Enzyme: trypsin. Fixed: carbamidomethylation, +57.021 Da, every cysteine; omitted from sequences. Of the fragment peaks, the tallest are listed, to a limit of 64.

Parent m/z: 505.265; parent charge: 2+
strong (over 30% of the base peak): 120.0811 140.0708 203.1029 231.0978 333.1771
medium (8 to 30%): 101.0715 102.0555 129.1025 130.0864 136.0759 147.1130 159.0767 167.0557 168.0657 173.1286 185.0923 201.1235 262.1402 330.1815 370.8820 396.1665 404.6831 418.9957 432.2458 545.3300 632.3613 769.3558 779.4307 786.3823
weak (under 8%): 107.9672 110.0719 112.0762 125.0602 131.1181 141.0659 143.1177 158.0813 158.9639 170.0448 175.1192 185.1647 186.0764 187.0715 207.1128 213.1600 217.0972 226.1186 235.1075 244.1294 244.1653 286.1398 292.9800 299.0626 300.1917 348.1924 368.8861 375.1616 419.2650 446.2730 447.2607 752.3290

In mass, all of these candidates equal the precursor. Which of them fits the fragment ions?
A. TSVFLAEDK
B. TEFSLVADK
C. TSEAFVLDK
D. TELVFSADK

Candidate B. Ion matches (b and y): 2 for A, 8 for B, 2 for C and 5 for D.

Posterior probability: 0.99
Marked peaks: 102.06: immonium E, 120.08: immonium F, 129.10: y1-H2O, 130.09: y1-NH3, 147.11: y1, 159.08: internal AD-CO, 173.13: internal SL-CO, 185.16: internal LV-CO, 187.07: internal AD, 201.12: internal SL, 203.10: a2, 207.11: internal FS-CO, 213.16: internal LV, 217.10: internal FS-H2O, 231.10: b2, 235.11: internal FS, 244.13: y2-H2O, 262.14: y2, 286.14: internal VAD, 300.19: internal SLV, 330.18: internal FSL-H2O, 333.18: y3, 348.19: internal FSL, 432.25: y4, 447.26: internal FSLV, 545.33: y5, 632.36: y6, 779.43: y7